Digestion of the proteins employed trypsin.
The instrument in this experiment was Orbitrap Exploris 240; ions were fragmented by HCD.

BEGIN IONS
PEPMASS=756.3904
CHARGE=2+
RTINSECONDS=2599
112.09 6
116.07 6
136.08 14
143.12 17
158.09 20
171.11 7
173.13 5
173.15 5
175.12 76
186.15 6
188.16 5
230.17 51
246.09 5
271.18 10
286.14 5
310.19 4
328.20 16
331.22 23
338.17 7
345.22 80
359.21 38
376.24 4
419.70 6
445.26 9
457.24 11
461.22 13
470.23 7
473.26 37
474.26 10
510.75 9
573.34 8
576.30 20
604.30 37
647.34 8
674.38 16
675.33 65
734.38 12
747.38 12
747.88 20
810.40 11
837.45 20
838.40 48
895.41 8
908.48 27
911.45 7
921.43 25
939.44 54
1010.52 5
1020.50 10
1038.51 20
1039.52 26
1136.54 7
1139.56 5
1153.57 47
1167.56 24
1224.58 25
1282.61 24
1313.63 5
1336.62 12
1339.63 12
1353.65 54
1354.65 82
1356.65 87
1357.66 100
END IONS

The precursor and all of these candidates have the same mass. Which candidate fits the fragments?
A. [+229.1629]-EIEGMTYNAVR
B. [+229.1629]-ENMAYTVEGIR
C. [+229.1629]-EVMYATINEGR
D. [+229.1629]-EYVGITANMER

Chosen: B ([+229.1629]-ENMAYTVEGIR). b and y ions with a match: 6 for A, 18 for B, 3 for C and 3 for D.

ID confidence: 99%
Marked peaks:
112.09,imm R-NH3
136.08,imm Y
143.12,GI-CO internal
158.09,y1-NH3
171.11,GI internal
175.12,y1
230.17,cleaved tag
246.09,NM internal
271.18,y2-NH3
286.14,VEG internal
328.20,y3-NH3
331.22,a1
345.22,y3
359.21,b1
445.26,a2
457.24,y4-NH3
473.26,b2
474.26,y4
573.34,y5
576.30,a3
604.30,b3
647.34,a4
674.38,y6
675.33,b4
747.38,parent-H2O²⁺
747.88,parent-NH3²⁺
810.40,a5
837.45,y7
838.40,b5
908.48,y8
911.45,a6
921.43,b6-H2O
939.44,b6
1010.52,a7
1020.50,b7-H2O
1038.51,b7
1039.52,y9
1136.54,y10-NH3
1139.56,a8
1153.57,y10
1167.56,b8
1224.58,b9